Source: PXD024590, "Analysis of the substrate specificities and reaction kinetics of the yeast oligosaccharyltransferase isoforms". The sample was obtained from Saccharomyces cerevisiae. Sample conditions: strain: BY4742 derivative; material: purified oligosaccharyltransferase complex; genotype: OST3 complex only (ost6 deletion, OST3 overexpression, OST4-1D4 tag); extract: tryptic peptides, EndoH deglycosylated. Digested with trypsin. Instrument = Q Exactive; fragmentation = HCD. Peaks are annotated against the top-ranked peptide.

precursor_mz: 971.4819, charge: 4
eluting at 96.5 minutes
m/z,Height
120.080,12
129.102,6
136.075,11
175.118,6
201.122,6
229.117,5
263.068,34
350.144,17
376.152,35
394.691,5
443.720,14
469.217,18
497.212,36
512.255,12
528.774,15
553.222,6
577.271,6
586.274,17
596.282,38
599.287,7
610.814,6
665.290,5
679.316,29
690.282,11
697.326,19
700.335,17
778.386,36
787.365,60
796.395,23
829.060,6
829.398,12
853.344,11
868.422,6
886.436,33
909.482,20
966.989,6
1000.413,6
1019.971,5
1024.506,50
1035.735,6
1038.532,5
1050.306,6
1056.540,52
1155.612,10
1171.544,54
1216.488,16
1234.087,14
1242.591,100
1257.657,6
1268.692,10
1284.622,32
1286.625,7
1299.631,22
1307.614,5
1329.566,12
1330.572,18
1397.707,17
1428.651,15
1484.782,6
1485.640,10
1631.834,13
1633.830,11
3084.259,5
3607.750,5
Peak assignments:
175.118	y1 +R
512.255	y4 +HAE
599.287	y5 +S
700.335	y6 +T
787.365	y7 +S
886.436	y8 +V
443.720	y8²⁺
1056.540	y10 +GL
528.774	y10²⁺
1155.612	y11 +V
1268.692	y12 +L
1631.834	y15 +FTD
350.144	b3 +(-17.03)-QTH
497.212	b4 +F
596.282	b5 +V
697.326	b6 +T
796.395	b7 +V
909.482	b8 +L
1024.506	b9 +D
868.422	y8-H2O
1038.532	y10-H2O
1242.591	y23-H2O²⁺
1299.631	y24-NH3²⁺
679.316	b6-H2O
778.386	b7-H2O
469.217	a4
201.122	VT internal
229.117	LD internal
120.080	imm. F
136.075	imm. Y
Sequences that fit:
#1 (-17.03)-QTHFVTVLDMLLPEGATDHYFTDLVGLVSTSHAER (prob. 0.99)
Theoretical neutral mass: 3881.8934 Da
Error: +1.3 ppm
Bond coverage: 17 of 34
Observed mass: 3881.898 Da